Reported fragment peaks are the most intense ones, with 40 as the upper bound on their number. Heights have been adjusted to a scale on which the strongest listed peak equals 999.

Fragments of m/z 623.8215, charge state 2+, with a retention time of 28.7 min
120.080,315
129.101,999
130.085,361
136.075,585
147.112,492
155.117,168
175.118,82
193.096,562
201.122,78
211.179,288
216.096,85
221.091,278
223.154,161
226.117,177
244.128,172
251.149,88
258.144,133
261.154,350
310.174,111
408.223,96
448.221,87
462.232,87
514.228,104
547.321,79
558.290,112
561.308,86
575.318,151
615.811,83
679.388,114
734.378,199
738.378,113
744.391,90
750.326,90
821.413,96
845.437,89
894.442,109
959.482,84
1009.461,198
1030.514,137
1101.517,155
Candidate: (+26)-KGSYLYTFNK
How sure: likely
Neutral mass: 1245.628 Da
Identified fragments: [(147.112, "y1+"), (261.154, "y2+"), (408.223, "y3+"), (155.117, "b1+"), (462.232, "b4+"), (575.318, "b5+"), (738.378, "b6+"), (129.101, "y1-H2O+"), (130.085, "y1-NH3+"), (244.128, "y2-NH3+"), (558.290, "b5-NH3+"), (821.413, "b7-H2O+"), (547.321, "a5+"), (120.080, "immonium F"), (136.075, "immonium Y")]

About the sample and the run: The biological material was derived from Flavobacterium johnsoniae UW101. Digestion: trypsin. Measured on Orbitrap Fusion Lumos.